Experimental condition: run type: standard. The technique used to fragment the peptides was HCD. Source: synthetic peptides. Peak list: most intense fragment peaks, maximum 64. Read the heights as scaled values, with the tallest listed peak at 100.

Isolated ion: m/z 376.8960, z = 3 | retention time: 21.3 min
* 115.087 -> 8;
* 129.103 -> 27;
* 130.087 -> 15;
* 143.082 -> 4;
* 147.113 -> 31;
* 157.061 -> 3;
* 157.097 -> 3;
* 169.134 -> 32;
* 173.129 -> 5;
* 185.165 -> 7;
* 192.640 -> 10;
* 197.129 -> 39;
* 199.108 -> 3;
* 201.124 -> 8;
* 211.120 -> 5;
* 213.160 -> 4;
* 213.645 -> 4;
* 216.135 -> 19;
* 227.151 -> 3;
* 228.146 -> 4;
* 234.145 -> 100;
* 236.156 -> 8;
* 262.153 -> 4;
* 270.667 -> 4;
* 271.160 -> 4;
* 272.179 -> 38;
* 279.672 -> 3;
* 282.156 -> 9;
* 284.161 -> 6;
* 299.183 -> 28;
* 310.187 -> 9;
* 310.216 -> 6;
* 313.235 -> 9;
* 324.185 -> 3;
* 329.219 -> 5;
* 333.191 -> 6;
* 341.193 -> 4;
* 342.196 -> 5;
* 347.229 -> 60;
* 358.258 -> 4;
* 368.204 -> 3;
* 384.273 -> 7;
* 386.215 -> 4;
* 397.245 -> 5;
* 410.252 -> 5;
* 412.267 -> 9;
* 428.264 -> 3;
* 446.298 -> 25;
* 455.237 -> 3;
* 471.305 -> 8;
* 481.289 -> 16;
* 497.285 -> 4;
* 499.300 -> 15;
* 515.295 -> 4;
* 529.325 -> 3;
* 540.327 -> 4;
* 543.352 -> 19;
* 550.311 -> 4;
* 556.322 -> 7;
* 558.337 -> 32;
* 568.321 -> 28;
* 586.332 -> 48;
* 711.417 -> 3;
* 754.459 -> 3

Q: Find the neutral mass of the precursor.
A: Computed: 1127.666 Da. Method: (m/z − 1.00728) × 3.

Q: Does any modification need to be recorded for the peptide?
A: No, there is none to report.

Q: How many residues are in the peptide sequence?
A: Residue count: 11.

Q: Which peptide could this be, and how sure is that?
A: AARISSPVISK 99%

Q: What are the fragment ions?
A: y1 (147.113), y2 (234.145), y3 (347.229), y4 (446.298), y5 (543.352), y5(2+) (272.179), y10(2+) (529.325), b2 (143.082), b3 (299.183), b4 (412.267), b5 (499.300), b6 (586.332), b7(2+) (342.196), y1-H2O (129.103), y1-NH3 (130.087), y2-H2O (216.135), y3-H2O (329.219), b3-NH3 (282.156), b5-H2O (481.289), b6-H2O (568.321), b7-H2O(2+) (333.191), a2 (115.087), a4 (384.273), a5 (471.305), a6 (558.337), internal-PV-CO (169.134), internal-IS-CO (173.129), internal-VI-CO (185.165), internal-PV (197.129), internal-IS (201.124), internal-VI (213.160), internal-AR (228.146), internal-SPV (284.161), internal-SPVI (397.245), internal-ARIS (428.264)